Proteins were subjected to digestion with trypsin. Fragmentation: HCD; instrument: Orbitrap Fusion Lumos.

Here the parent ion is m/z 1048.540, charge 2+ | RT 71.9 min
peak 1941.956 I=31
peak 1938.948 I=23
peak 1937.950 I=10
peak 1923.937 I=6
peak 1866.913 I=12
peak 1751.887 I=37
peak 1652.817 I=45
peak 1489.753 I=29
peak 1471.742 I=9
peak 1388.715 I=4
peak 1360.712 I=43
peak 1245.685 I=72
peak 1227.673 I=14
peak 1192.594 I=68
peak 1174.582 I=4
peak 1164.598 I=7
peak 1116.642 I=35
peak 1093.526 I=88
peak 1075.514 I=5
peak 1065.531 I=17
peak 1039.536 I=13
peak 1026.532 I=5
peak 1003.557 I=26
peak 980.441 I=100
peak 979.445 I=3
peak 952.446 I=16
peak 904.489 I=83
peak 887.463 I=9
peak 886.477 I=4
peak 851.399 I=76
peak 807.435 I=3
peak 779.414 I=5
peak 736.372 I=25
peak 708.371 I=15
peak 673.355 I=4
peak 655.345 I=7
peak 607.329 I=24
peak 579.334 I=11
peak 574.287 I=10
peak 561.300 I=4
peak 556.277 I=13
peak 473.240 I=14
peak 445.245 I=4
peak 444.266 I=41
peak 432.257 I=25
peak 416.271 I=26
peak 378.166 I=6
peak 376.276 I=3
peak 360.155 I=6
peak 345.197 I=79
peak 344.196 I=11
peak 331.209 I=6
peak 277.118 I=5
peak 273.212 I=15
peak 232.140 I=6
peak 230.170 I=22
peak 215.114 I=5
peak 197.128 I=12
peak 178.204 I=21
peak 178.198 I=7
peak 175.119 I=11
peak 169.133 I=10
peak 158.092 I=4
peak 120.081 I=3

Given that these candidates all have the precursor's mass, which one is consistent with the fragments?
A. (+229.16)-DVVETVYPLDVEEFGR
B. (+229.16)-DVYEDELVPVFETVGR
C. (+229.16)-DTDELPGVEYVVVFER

The answer is B.

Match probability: 99%
Ion assignments: 980.441 = b6, 1093.526 = b7, 904.489 = y8, 345.197 = b1, 851.399 = b5, 1245.685 = y11, 1192.594 = b8, 1652.817 = y14, 1360.712 = y12, 444.266 = b2, 1751.887 = y15, 1116.642 = y10, 1489.753 = y13, 416.271 = a2, 1003.557 = y9, 432.257 = y4, 736.372 = b4, 607.329 = b3, 230.170 = cleaved tag, 1065.531 = a7, 952.446 = a6, 708.371 = y6, 1227.673 = y11-H2O, 473.240 = PVFE internal, 1039.536 = p-H2O^2+, 197.128 = VP internal, 579.334 = a3, 175.119 = y1, 344.196 = PVF internal, 574.287 = PVFET internal, 169.133 = VP-CO internal, 887.463 = y8-NH3, 1471.742 = y13-H2O, 1164.598 = a8, 378.166 = FET internal, 232.140 = y2, 331.209 = y3, 360.155 = FET-H2O internal, 277.118 = FE internal, 1075.514 = b7-H2O, 215.114 = y2-NH3, 1174.582 = b8-H2O, 673.355 = PVFETV internal, 158.092 = y1-NH3, 886.477 = y8-H2O, 1388.715 = b10, 561.300 = y5, 120.081 = imm(F), 807.435 = y7